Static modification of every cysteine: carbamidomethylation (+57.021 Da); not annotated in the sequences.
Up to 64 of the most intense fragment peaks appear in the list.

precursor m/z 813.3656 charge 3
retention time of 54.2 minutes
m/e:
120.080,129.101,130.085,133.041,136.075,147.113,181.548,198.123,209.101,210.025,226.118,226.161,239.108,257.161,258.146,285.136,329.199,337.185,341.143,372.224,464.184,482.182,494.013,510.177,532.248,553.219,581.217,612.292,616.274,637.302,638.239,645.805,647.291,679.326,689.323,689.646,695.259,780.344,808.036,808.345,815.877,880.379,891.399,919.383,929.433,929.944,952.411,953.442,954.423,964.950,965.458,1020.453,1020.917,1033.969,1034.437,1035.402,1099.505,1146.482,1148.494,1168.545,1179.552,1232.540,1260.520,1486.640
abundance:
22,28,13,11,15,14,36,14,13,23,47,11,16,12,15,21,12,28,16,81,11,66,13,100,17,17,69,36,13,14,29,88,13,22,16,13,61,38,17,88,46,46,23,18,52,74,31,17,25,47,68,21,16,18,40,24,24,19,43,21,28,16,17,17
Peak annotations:
147.113 y1 +K
372.224 y3 +PQ
532.248 y4 +C
679.326 y5 +F
891.399 y7 +PD
645.805 y10(2+) +WRG
815.877 y13(2+) +PQD
929.433 y16(2+) +GGL
964.950 y17(2+) +A
689.323 y18(3+) +H
510.177 b4
581.217 b5 +A
638.239 b6 +G
695.259 b7 +G
808.345 b8 +L
1148.494 b11 +PQD
880.379 b16(2+)
1146.482 b20(2+)
129.101 y1-H2O
130.085 y1-NH3
257.161 y2-H2O
258.146 y2-NH3
637.302 y10-NH3(2+)
482.182 a4
553.219 a5
780.344 a8
198.123 internal-PQ-CO
226.118 internal-PQ
341.143 internal-PQD
120.080 imm. F
965.458 y17(2+)+i
Assignment: [Gln->pyro-Glu]-QCTHAGGLPQDWRGPDFCPQK [0.99]
Modifications: cyclisation to pyroglutamate on the N-terminus; Formula: C105H152N32O32S2; Backbone bonds with an ion: 12 of 20; Order not shown by the fragments: Q1-T3, P9-D11, W12-G14, P15-D16, P19-Q20

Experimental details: Species: Homo sapiens. Digestion: trypsin. Instrument: Orbitrap Eclipse (fragmentation by HCD).